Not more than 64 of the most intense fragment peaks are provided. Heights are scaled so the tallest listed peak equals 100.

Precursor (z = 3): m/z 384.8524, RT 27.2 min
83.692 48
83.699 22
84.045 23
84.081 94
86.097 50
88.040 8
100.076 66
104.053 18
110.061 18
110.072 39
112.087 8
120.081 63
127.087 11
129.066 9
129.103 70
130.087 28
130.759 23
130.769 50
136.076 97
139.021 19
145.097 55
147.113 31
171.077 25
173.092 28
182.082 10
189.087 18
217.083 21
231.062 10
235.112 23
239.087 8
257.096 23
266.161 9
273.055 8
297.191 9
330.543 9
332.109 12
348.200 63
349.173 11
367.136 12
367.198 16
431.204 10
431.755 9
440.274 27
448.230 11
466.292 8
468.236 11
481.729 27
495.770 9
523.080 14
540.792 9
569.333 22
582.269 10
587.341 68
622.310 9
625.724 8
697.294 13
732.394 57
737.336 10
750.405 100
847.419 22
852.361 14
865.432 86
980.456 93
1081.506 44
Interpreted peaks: immonium K-NH3 = 84.081 | immonium D = 88.040 | immonium H = 110.072 | immonium R-NH3 = 112.087 | immonium F = 120.081 | y1-H2O = 129.103 | y1-NH3 = 130.087 | immonium Y = 136.076 | a2 = 145.097 | y1 = 147.113 | b2 = 173.092 | int TD-CO = 189.087 | int TD = 217.083 | int DD = 231.062 | y2-H2O = 266.161 | int TDD = 332.109 | y3 = 440.274 | y7-H2O 2+ = 481.729 | y4-H2O = 569.333 | int DYFR = 582.269 | y4 = 587.341 | y5 = 750.405 | y6-H2O = 847.419 | b7-NH3 = 852.361 | y6 = 865.432 | y7 = 980.456 | y8 = 1081.506
Candidate: ATDDYFRHK
Match confidence: confident
Mods: none
Chemical formula: C51H73N15O16
Precursor mass error: -0.5 ppm
Matched intensity: 60%
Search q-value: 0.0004
Neutral mass: 1151.535 Da
Residues the ladder does not order: R7-H8

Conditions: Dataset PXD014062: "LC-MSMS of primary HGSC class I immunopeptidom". The sample under study is from Homo sapiens. Survey of the MHC class I immunopeptidome of primary high-grade serous ovarian cancer tumors to find tumor-specific antigens, including those from non-exonic and aberrantly expressed sequences. Each tumor was analysed separately, with some tumors injected twice; there are no treatment or control groups. Conditions of this sample: material: ovarian tumor tissue; clinical group: high-grade serous ovarian carcinoma; extract: MHC class I immunoprecipitated peptides (W6/32). Take into account that no protease digestion was applied to these peptides. Instrument used: Q Exactive HF.